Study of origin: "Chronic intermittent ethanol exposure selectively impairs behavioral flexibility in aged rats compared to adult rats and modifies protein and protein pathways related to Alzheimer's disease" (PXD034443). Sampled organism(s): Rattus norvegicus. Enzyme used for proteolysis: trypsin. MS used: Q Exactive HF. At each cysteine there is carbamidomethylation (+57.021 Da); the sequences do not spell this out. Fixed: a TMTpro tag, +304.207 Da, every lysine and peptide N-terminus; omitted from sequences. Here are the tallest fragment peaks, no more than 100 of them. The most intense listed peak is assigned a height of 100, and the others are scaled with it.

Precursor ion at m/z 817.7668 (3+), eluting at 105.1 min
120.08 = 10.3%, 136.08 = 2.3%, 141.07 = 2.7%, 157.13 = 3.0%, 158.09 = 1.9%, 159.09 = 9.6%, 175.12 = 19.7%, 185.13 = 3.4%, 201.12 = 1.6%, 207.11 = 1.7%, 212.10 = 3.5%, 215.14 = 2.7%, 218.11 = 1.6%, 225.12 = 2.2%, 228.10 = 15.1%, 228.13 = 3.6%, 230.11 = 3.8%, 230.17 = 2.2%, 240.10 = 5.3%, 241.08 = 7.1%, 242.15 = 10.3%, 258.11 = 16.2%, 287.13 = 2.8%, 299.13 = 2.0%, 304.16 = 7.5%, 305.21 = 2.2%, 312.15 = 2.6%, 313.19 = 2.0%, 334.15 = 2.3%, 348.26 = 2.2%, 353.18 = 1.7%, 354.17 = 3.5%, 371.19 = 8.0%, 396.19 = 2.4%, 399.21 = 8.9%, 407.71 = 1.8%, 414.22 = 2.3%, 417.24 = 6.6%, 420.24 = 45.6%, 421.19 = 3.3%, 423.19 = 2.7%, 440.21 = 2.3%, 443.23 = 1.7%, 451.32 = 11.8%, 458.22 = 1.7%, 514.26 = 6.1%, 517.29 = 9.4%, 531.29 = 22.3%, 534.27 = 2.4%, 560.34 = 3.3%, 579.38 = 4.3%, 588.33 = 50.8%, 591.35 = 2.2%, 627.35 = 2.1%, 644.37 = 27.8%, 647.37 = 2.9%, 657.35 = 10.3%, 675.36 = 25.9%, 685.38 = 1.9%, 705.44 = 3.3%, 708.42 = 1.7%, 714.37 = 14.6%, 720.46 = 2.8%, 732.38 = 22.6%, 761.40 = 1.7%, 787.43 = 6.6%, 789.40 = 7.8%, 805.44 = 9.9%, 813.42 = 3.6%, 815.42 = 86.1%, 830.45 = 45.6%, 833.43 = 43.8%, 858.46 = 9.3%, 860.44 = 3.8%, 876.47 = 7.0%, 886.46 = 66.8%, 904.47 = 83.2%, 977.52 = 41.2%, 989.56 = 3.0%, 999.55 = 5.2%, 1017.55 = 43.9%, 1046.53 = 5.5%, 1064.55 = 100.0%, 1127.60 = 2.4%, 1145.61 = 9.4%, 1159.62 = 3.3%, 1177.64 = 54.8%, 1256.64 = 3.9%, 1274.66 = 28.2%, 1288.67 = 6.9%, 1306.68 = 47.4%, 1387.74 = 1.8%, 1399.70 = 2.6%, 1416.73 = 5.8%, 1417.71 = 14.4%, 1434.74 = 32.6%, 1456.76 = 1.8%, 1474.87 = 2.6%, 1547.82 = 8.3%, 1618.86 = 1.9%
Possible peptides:
  DPASGTALQEISFWLNLER: very strong, 99%
Modifications: only the fixed ones
Molecular formula: C104[13C]7H172N26[15N]2O34
Monoisotopic mass: 2450.2766 Da
Precursor mass error: +0.8 ppm
Neutral mass: 2450.279 Da
Fragment annotation: 175.12 -> y1 | 304.16 -> y2 | 417.24 -> y3 | 531.29 -> y4 | 644.37 -> y5 | 830.45 -> y6 | 977.52 -> y7 | 1064.55 -> y8 | 1177.64 -> y9 | 1306.68 -> y10 | 1434.74 -> y11 | 1547.82 -> y12 | 1618.86 -> y13 | 420.24 -> b1 | 517.29 -> b2 | 588.33 -> b3 | 675.36 -> b4 | 732.38 -> b5 | 833.43 -> b6 | 904.47 -> b7 | 1017.55 -> b8 | 1145.61 -> b9 | 1274.66 -> b10 | 1387.74 -> b11 | 158.09 -> y1-NH3 | 287.13 -> y2-NH3 | 514.26 -> y4-NH3 | 627.35 -> y5-NH3 | 813.42 -> y6-NH3 | 1046.53 -> y8-H2O | 1159.62 -> y9-H2O | 1288.67 -> y10-H2O | 1416.73 -> y11-H2O | 1417.71 -> y11-NH3 | 657.35 -> b4-H2O | 714.37 -> b5-H2O | 815.42 -> b6-H2O | 886.46 -> b7-H2O | 999.55 -> b8-H2O | 1127.60 -> b9-H2O | 1256.64 -> b10-H2O | 1456.76 -> b12-H2O | 560.34 -> a3 | 647.37 -> a4 | 805.44 -> a6 | 876.47 -> a7 | 989.56 -> a8 | 157.13 -> int. AL-CO | 185.13 -> int. AL | 201.12 -> int. IS | 212.10 -> int. GTA-H2O | 228.13 -> int. LN | 230.11 -> int. GTA | 240.10 -> int. QE-H2O | 242.15 -> int. LQ | 258.11 -> int. QE | 313.19 -> int. ALQ | 334.15 -> int. FW | 353.18 -> int. LQE-H2O | 371.19 -> int. LQE | 414.22 -> int. WLN | 421.19 -> int. SFW | 458.22 -> int. QEIS | 534.27 -> int. ISFW | 120.08 -> imm. F | 159.09 -> imm. W | 305.21 -> whole tag